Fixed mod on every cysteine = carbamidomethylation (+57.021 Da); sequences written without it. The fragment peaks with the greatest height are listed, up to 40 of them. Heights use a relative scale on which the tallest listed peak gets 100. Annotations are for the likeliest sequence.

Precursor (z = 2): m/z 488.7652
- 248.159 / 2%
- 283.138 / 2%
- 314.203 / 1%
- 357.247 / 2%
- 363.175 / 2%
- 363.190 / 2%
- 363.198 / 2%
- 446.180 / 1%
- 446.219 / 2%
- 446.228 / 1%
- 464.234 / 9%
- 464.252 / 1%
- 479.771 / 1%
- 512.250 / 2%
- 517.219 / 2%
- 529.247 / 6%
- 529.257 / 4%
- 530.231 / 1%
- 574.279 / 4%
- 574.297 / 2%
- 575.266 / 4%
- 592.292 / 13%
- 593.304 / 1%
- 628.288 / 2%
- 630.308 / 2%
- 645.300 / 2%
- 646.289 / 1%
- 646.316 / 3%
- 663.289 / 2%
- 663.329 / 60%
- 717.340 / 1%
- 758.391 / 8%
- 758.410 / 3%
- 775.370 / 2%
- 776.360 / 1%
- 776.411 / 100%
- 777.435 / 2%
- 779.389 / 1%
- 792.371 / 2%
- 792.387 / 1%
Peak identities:
776.411,y7
663.329,y6
592.292,y5
464.234,y4
574.279,y5-H2O
575.266,y5-NH3
248.159,y2
363.190,y3
314.203,b3
Top hit: TVIAQTDTK (99%)
PTMs: none | Elemental formula: C41H73N11O16 | Precursor mass error: -8.0 ppm | Matched intensity: 74% | Bond coverage: 6 of 8 | Precursor neutral mass: 975.516 Da | Order not fixed by the main ion series: T1-V2, T8-K9

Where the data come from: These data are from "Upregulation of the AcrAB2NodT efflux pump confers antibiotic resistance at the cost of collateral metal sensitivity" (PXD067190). Sample: Caulobacter vibrioides. Recorded for this sample: material: whole cells (total protein fraction). Enzymatic digestion was performed using trypsin. The mass spectrometer was timsTOF Pro.